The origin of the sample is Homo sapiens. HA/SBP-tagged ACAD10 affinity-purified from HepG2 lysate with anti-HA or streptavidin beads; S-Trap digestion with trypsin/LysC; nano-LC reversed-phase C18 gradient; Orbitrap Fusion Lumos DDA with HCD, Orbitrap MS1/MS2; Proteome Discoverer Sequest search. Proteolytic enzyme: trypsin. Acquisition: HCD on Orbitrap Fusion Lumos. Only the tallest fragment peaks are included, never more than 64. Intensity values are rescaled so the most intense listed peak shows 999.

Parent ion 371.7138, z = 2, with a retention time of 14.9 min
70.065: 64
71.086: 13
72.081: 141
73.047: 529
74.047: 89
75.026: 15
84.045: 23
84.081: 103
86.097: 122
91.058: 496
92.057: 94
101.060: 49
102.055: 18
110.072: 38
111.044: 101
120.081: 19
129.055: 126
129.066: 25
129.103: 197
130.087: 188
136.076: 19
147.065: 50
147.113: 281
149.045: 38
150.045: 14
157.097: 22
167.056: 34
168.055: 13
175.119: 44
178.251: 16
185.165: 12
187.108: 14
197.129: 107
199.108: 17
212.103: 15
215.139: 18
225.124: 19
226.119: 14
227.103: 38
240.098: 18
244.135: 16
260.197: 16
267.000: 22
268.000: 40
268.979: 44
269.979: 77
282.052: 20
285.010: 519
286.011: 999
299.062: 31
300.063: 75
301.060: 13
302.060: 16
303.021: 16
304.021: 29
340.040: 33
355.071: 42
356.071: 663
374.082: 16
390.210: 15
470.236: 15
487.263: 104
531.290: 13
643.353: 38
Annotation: 175.12 is y1, 390.21 is y3, 487.26 is y4, 244.14 is y4²⁺, 643.35 is y6, 157.10 is b2, 470.24 is y4-NH3, 129.10 is a2, 70.07 is imm. P, 72.08 is imm. V
Likeliest peptide: VGVPNTR (0.55)
Precursor neutral mass: 741.413 Da